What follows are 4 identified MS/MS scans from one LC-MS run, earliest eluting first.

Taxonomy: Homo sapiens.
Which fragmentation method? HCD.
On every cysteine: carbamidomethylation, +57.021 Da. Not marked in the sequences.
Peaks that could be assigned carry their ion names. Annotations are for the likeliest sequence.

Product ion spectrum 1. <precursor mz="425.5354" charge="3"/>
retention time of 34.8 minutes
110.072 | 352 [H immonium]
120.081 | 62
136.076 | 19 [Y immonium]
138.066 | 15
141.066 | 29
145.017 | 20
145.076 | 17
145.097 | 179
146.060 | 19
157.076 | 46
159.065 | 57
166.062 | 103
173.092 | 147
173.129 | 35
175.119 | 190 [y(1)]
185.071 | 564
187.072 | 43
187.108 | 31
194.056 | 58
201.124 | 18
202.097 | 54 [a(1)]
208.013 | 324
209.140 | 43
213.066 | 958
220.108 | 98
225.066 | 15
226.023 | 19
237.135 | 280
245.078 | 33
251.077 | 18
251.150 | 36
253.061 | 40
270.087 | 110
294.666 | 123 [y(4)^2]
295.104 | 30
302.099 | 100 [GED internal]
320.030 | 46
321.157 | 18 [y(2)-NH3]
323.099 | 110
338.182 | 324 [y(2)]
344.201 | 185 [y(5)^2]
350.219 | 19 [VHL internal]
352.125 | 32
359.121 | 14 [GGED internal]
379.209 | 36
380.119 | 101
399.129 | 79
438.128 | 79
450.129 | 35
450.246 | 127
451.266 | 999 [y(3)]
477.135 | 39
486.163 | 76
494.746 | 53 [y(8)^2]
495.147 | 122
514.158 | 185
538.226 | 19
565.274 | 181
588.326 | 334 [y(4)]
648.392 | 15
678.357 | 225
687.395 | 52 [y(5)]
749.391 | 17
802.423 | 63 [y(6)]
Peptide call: (+43.01)-WGGEDVHLYR
Chance of being right: 99%
Modified residues: carbamylation on the N-terminus | Chemical formula: C57H79N17O17 | Theoretical neutral mass: 1273.5840 Da | Precursor mass error: +0.3 ppm | Matched intensity: 37% | Precursor neutral mass: 1273.584 Da

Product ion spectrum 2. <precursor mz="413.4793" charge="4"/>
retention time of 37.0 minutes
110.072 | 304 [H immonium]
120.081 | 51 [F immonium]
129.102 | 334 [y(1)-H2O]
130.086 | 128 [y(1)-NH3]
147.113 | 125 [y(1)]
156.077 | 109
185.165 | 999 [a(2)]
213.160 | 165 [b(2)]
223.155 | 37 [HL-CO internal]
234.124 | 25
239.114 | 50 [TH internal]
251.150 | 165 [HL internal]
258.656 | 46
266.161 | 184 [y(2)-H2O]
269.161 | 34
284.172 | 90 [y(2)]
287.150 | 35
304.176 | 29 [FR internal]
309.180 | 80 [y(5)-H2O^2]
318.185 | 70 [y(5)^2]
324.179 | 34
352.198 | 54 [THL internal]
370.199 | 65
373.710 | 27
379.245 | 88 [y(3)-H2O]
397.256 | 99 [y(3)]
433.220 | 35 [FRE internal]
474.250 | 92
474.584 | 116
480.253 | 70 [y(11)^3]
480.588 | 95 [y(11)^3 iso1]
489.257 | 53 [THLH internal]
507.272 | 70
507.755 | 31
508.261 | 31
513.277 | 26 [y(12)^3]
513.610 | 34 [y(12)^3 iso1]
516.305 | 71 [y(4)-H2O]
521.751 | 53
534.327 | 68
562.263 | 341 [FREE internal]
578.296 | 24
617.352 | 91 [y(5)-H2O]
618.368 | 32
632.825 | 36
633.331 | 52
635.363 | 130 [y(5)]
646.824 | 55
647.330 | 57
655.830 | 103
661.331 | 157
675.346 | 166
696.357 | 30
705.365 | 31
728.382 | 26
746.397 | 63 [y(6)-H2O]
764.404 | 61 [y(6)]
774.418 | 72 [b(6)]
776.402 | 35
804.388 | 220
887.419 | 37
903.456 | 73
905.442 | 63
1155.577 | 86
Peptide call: LVFREEIETHLHK
Chance of being right: 99%
Modified residues: none | Chemical formula: C75H119N21O21 | Theoretical neutral mass: 1649.8889 Da | Precursor mass error: -0.5 ppm | Matched intensity: 66% | From protein: Chondroitin sulfate N-acetylgalactosaminyltransferase 2 (CSGALNACT2, Q8N6G5) | Protein positions: 519-531 | Precursor neutral mass: 1649.888 Da

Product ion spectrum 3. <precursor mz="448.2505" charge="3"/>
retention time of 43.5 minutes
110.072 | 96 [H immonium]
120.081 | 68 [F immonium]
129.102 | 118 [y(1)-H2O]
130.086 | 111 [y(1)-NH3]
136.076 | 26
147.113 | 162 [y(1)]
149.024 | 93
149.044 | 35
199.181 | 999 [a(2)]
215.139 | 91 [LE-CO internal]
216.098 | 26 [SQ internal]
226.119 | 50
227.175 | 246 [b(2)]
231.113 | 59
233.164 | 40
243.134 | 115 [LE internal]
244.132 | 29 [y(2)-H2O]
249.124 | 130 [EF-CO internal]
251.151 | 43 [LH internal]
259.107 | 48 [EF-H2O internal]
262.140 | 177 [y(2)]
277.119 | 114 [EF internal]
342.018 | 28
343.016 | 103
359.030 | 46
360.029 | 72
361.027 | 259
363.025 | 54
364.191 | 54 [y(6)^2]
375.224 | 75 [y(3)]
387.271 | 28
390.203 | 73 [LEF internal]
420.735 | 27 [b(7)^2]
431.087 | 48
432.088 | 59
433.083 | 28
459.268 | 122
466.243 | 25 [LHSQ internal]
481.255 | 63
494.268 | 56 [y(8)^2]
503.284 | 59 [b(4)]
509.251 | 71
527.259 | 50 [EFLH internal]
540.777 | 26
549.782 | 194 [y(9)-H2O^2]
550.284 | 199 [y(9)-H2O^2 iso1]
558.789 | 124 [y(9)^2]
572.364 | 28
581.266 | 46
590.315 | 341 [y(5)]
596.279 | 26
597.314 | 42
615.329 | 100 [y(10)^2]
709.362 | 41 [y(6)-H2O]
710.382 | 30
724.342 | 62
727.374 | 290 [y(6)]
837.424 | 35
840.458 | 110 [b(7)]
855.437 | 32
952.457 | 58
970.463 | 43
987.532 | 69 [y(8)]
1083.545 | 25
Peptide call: LLEFLHSQIDK
Chance of being right: 99%
Modified residues: none | Chemical formula: C62H99N15O18 | Theoretical neutral mass: 1341.7293 Da | Precursor mass error: +0.3 ppm | Matched intensity: 72% | From protein: Chondroitin sulfate N-acetylgalactosaminyltransferase 2 (CSGALNACT2, Q8N6G5) | Protein positions: 120-130 | Precursor neutral mass: 1341.730 Da

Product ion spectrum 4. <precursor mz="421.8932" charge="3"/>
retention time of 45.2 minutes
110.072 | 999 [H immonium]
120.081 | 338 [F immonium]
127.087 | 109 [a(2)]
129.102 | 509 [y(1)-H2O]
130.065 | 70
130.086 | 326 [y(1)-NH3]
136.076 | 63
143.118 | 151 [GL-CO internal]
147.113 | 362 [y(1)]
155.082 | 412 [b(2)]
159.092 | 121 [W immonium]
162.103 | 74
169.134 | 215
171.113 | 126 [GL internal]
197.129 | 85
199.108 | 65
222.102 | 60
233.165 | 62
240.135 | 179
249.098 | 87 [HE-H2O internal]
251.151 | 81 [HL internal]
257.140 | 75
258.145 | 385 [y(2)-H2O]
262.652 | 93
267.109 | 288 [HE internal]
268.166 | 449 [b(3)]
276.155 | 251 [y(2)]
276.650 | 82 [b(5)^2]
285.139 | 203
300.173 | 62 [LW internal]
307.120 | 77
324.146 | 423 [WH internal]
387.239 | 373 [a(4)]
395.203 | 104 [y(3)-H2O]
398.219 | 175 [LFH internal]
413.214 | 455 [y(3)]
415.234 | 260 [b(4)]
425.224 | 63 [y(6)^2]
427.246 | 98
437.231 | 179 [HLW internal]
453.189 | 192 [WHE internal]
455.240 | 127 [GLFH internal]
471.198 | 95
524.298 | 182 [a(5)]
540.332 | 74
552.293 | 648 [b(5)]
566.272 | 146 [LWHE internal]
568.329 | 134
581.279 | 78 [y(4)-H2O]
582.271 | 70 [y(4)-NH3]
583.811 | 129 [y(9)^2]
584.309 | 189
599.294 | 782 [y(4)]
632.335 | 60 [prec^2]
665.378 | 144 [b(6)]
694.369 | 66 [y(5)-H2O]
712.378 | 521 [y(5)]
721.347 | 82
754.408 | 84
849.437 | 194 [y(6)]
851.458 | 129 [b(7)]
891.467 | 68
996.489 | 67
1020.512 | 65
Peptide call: PGLFHLWHEK
Chance of being right: 99%
Modified residues: none | Chemical formula: C62H86N16O13 | Theoretical neutral mass: 1262.6560 Da | Precursor mass error: +1.4 ppm | Matched intensity: 82% | From protein: Chondroitin sulfate N-acetylgalactosaminyltransferase 2 (CSGALNACT2, Q8N6G5) | Protein positions: 479-488 | Precursor neutral mass: 1262.658 Da